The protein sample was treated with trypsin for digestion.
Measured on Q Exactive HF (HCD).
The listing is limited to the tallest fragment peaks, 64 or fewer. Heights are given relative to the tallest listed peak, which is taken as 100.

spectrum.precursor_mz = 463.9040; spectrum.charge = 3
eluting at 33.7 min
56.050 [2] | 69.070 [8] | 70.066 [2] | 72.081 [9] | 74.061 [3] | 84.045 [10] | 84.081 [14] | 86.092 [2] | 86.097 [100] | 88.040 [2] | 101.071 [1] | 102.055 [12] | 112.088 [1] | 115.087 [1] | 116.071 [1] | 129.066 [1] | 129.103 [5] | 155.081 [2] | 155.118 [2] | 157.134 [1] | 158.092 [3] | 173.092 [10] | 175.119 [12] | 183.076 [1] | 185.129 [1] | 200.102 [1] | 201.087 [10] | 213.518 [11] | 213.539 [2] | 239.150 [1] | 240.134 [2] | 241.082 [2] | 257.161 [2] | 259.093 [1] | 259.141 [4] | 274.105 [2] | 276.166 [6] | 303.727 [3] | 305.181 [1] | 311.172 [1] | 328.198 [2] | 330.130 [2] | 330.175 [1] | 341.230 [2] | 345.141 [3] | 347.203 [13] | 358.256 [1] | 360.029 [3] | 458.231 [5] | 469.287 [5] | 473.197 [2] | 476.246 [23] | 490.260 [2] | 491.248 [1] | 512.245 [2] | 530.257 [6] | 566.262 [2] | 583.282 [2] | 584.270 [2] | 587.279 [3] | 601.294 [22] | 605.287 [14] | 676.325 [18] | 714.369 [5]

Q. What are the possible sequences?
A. KQASDAIAEEATR [very high, 99%]

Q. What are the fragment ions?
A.
imm. T 74.061
imm. E-H2O 84.045
imm. K-NH3 84.081
imm. L/I 86.097
imm. D 88.040
imm. Q 101.071
imm. E 102.055
imm. R-NH3 112.088
internal AT-H2O 155.081
internal AI-CO 157.134
y1-NH3 158.092
internal AT 173.092
y1 175.119
internal AE-H2O 183.076
internal AI 185.129
internal QA 200.102
internal AE 201.087
b2-H2O 239.150
b2-NH3 240.134
internal EE-H2O 241.082
b2 257.161
internal EE 259.093
y2-NH3 259.141
internal ASD 274.105
y2 276.166
b3-NH3 311.172
b3 328.198
internal AEE 330.130
y3-NH3 330.175
internal ASDA 345.141
y3 347.203
precursor-NH3+++ 458.231
y4 476.246
b5-H2O 512.245
b5 530.257
b6-H2O 583.282
b6-NH3 584.270
y5-H2O 587.279
b6 601.294
y5 605.287
y6 676.325
Probably mixed in: RLAQVDTDADSAK (3+), giving y3 305.181, b3 341.230, b4 469.287, y5 491.248